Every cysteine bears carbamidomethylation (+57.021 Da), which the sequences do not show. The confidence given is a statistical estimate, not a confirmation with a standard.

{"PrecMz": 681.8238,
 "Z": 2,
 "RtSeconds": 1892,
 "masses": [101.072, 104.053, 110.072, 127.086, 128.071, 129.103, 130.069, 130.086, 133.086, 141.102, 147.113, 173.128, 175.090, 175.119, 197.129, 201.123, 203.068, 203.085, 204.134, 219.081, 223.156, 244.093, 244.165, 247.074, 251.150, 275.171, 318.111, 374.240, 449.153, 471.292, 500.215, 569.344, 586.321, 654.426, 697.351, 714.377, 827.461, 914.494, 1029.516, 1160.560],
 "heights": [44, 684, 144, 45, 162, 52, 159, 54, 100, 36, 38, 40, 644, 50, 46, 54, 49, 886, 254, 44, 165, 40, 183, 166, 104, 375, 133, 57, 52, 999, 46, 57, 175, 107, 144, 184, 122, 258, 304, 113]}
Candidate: no confident match

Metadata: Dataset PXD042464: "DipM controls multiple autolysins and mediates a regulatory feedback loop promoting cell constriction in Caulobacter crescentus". This one is from Caulobacter vibrioides. Protease for the digest: trypsin. Instrument: Q Exactive Plus; fragmentation: HCD.